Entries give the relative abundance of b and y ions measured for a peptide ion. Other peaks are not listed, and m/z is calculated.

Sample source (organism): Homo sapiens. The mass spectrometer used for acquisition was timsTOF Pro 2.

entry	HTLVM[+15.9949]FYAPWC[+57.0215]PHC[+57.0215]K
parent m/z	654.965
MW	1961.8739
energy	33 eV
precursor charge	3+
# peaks
mz = 307.14; intensity = 13; annotation = y2+
mz = 352.20; intensity = 41; annotation = b3+
mz = 444.20; intensity = 20; annotation = y3+
mz = 451.27; intensity = 33; annotation = b4+
mz = 541.26; intensity = 100; annotation = y4+
mz = 598.30; intensity = 23; annotation = b5+
mz = 683.30; intensity = 6; annotation = y10++
mz = 701.29; intensity = 41; annotation = y5+
mz = 745.37; intensity = 29; annotation = b6+
mz = 887.37; intensity = 6; annotation = y6+
$$$$

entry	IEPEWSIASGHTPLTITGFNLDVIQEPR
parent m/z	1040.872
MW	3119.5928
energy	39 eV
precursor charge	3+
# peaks
mz = 272.17; intensity = 75; annotation = y2+
mz = 401.21; intensity = 60; annotation = y3+
mz = 469.23; intensity = 40; annotation = b4+
mz = 529.27; intensity = 30; annotation = y4+
mz = 615.83; intensity = 15; annotation = y10++
mz = 642.36; intensity = 42; annotation = y5+
mz = 655.31; intensity = 42; annotation = b5+
mz = 694.86; intensity = 58; annotation = y12++
mz = 741.43; intensity = 47; annotation = y6+
mz = 742.34; intensity = 79; annotation = b6+
mz = 759.88; intensity = 60; annotation = b14++
mz = 856.45; intensity = 69; annotation = y7+
mz = 858.47; intensity = 33; annotation = y15++
mz = 917.47; intensity = 100; annotation = b17++
mz = 926.46; intensity = 32; annotation = b8+
mz = 945.98; intensity = 95; annotation = b18++
mz = 969.54; intensity = 40; annotation = y8+
mz = 1070.52; intensity = 33; annotation = b10+
mz = 1083.58; intensity = 33; annotation = y9+
mz = 1133.08; intensity = 15; annotation = b21++
mz = 1133.59; intensity = 84; annotation = y21++
mz = 1230.65; intensity = 29; annotation = y10+
mz = 1240.13; intensity = 40; annotation = b23++
mz = 1287.67; intensity = 36; annotation = y11+
mz = 1296.67; intensity = 85; annotation = b24++
mz = 1425.22; intensity = 42; annotation = b26++
mz = 1439.74; intensity = 15; annotation = y26++
mz = 1501.80; intensity = 55; annotation = y13+
mz = 1619.81; intensity = 33; annotation = b15+
$$$$

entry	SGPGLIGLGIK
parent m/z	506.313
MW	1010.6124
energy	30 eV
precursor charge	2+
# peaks
mz = 260.20; intensity = 4; annotation = y2+
mz = 299.14; intensity = 24; annotation = b4+
mz = 317.22; intensity = 22; annotation = y3+
mz = 412.22; intensity = 9; annotation = b5+
mz = 430.30; intensity = 14; annotation = y4+
mz = 487.32; intensity = 44; annotation = y5+
mz = 600.41; intensity = 100; annotation = y6+
mz = 713.49; intensity = 8; annotation = y7+
mz = 770.51; intensity = 24; annotation = y8+
mz = 867.57; intensity = 8; annotation = y9+
$$$$

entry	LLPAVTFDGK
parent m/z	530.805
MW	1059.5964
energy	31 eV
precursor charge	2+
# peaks
mz = 319.16; intensity = 35; annotation = y3+
mz = 324.23; intensity = 38; annotation = b3+
mz = 466.23; intensity = 73; annotation = y4+
mz = 567.28; intensity = 100; annotation = y5+
mz = 666.35; intensity = 54; annotation = y6+
mz = 737.38; intensity = 26; annotation = y7+
mz = 834.44; intensity = 55; annotation = y8+
$$$$

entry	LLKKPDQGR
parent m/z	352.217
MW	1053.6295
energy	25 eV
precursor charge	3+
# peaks
mz = 286.64; intensity = 19; annotation = y5++
mz = 360.20; intensity = 9; annotation = y3+
mz = 475.23; intensity = 16; annotation = y4+
mz = 572.28; intensity = 100; annotation = y5+
mz = 700.37; intensity = 12; annotation = y6+
$$$$

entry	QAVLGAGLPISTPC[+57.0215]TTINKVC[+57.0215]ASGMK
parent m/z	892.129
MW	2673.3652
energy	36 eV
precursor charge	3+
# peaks
mz = 299.17; intensity = 35; annotation = b3+
mz = 412.26; intensity = 70; annotation = b4+
mz = 422.21; intensity = 24; annotation = y4+
mz = 469.28; intensity = 48; annotation = b5+
mz = 540.31; intensity = 100; annotation = b6+
mz = 597.34; intensity = 46; annotation = b7+
mz = 653.27; intensity = 12; annotation = y6+
mz = 655.33; intensity = 13; annotation = y12++
mz = 710.42; intensity = 69; annotation = b8+
mz = 752.34; intensity = 78; annotation = y7+
mz = 783.88; intensity = 22; annotation = y14++
mz = 834.40; intensity = 12; annotation = y15++
mz = 877.92; intensity = 67; annotation = y16++
mz = 982.98; intensity = 74; annotation = y18++
mz = 994.48; intensity = 30; annotation = y9+
mz = 1039.53; intensity = 36; annotation = y19++
mz = 1068.04; intensity = 53; annotation = y20++
mz = 1103.56; intensity = 55; annotation = y21++
mz = 1132.07; intensity = 78; annotation = y22++
mz = 1188.61; intensity = 58; annotation = y23++
mz = 1238.14; intensity = 48; annotation = y24++
mz = 1566.74; intensity = 15; annotation = y14+
$$$$

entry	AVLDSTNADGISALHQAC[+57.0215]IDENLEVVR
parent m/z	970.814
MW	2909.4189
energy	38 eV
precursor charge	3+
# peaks
mz = 284.20; intensity = 65; annotation = b3+
mz = 373.26; intensity = 30; annotation = y3+
mz = 399.22; intensity = 28; annotation = b4+
mz = 486.26; intensity = 14; annotation = b5+
mz = 701.35; intensity = 27; annotation = b7+
mz = 791.89; intensity = 100; annotation = y13++
mz = 927.46; intensity = 96; annotation = y16++
mz = 1012.52; intensity = 70; annotation = y18++
mz = 1057.52; intensity = 14; annotation = b11+
mz = 1070.03; intensity = 48; annotation = y19++
mz = 1105.55; intensity = 56; annotation = y20++
mz = 1162.57; intensity = 14; annotation = y21++
mz = 1256.61; intensity = 32; annotation = y23++
mz = 1370.66; intensity = 48; annotation = y25++
$$$$

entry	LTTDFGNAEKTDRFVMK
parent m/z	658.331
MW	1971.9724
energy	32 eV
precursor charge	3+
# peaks
mz = 669.85; intensity = 28; annotation = y11++
mz = 698.36; intensity = 100; annotation = y12++
mz = 771.89; intensity = 37; annotation = y13++
mz = 820.38; intensity = 57; annotation = b8+
mz = 829.40; intensity = 27; annotation = y14++
mz = 879.93; intensity = 78; annotation = y15++
mz = 930.45; intensity = 39; annotation = y16++
mz = 1153.60; intensity = 42; annotation = y9+
$$$$